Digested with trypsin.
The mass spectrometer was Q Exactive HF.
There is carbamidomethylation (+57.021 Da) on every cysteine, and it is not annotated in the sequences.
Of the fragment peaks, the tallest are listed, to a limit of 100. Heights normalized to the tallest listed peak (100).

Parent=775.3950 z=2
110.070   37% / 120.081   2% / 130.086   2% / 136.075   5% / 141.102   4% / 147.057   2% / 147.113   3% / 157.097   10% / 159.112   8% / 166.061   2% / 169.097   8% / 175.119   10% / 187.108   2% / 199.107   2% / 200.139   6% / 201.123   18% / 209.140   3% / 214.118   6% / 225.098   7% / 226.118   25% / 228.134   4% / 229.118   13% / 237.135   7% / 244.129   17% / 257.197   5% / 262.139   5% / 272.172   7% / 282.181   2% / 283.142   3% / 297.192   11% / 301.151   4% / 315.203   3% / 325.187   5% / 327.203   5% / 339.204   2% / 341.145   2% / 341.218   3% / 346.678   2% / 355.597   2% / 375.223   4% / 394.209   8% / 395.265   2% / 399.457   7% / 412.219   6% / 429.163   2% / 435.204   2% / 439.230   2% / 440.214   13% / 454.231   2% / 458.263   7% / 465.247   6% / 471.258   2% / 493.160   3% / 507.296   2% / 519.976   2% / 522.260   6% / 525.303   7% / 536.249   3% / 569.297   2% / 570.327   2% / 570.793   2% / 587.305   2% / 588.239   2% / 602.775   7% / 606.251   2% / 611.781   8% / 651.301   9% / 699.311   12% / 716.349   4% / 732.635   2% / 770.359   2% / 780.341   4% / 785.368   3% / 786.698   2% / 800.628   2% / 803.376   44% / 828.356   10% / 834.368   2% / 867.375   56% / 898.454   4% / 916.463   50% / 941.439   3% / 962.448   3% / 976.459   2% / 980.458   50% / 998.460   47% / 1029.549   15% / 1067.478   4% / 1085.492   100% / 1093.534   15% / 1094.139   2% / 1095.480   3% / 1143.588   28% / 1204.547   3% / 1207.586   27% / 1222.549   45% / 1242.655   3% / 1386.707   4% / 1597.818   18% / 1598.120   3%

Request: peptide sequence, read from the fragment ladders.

The precursor appears at m/z 775.3950 with charge 2+; its neutral mass is 1548.775 Da.

Stepping through the y ions from the C-terminus, beginning from water plus a proton (19.018):
y1 147.113: +128.095 = K
y2 262.139: +115.026 = D
y3 375.223: +113.084 = L/I
y4 522.260: +147.037 = M(+15.99)
y5 651.301: +129.041 = E
y6 780.341: +129.040 = E
y7 867.375: +87.034 = S
y8 980.458: +113.083 = L/I
y9 1093.534: +113.076 = L/I
y10 1207.586: +114.052 = N
The last y ion falls 342.20 short of MH+, which corresponds to possibly R + W (order not shown)

b ladder, starting at 1.007 for a proton, read from the N-terminus:
b 157.097: +156.090 = possibly R, or G + V (order not shown)
b 244.129: +87.032 = S
b 570.327: +326.198 = a stretch of undetermined residues

Given the precursor mass, the b ion at 244.129 and the y ion at 1207.586 break bonds that are 99.08 apart: V

These steps get as far as {156.090}SVNLLSEEM(+15.99)LDK, leaving the gaps open. Any L could be I.

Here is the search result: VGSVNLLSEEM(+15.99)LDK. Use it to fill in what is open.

156.090 Da is VG, whose residues add up to 156.090.
Calculated mass 1548.771 Da; observed 1548.775 Da.

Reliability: very strong
Fragment assignments: y(1)+ 147.113; y(2)+ 262.139; y(3)+ 375.223; y(4)+ 522.260; y(5)+ 651.301; y(6)+ 780.341; y(7)+ 867.375; y(8)+ 980.458; y(9)+ 1093.534; y(10)+ 1207.586; b(2)+ 157.097; b(3)+ 244.129; b(6)+ 570.327; y(1)-NH3+ 130.086; y(4)-CH4SO+ 458.263; y(5)-CH4SO+ 587.305; y(6)-CH4SO+ 716.349; y(7)-CH4SO+ 803.376; y(8)-CH4SO+ 916.463; y(8)-H2O+ 962.448; y(9)-CH4SO+ 1029.549; y(10)-CH4SO+ 1143.588; y(11)-CH4SO+ 1242.655; y(13)-CH4SO+ 1386.707; b(3)-H2O+ 226.118; b(4)-H2O+ 325.187; b(5)-H2O+ 439.230; b(5)-NH3+ 440.214; internal SVN-H2O 283.142; internal SVN 301.151; internal VNL 327.203; internal NLL 341.218; internal SEEM(+15.99) 493.160